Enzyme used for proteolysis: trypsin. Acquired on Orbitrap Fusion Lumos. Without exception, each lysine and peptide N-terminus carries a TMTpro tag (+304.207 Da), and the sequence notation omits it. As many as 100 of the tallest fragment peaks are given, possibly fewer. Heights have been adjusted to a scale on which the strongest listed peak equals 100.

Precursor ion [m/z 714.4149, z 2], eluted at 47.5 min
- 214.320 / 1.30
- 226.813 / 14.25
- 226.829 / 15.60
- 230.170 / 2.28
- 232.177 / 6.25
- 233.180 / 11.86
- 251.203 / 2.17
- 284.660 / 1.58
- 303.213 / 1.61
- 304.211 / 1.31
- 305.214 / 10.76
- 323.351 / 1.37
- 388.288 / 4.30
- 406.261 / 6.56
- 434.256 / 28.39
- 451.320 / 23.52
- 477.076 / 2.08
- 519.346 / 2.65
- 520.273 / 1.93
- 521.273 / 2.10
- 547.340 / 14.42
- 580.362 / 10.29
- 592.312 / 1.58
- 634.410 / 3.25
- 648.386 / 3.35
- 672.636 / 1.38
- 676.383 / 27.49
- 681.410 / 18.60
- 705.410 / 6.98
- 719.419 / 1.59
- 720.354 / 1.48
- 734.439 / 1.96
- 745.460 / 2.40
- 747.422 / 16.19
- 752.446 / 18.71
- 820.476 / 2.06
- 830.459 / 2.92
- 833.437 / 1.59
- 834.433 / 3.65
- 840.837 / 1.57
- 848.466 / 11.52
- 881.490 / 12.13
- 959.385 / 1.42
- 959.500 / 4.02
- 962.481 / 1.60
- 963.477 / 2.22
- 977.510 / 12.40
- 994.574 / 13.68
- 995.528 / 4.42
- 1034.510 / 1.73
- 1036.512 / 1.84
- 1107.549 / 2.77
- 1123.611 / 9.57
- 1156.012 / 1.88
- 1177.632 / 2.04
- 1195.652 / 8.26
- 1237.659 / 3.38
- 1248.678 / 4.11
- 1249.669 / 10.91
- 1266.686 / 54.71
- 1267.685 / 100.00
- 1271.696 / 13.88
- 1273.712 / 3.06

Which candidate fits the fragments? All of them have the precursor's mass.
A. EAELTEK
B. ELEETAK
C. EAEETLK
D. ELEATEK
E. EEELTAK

Candidate D: ELEATEK.

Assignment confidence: confident
Fragment ions:
tag ion 305.214
a1+ 406.261
b1+ 434.256
y1+ 451.320
a2+ 519.346
b2+ 547.340
y2+ 580.362
a3+ 648.386
b3+ 676.383
y3+ 681.410
precursor-H2O++ 705.410
y4-H2O+ 734.439
b4+ 747.422
y4+ 752.446
a5+ 820.476
b5-H2O+ 830.459
b5+ 848.466
y5+ 881.490
b6-H2O+ 959.500
b6+ 977.510
y6+ 994.574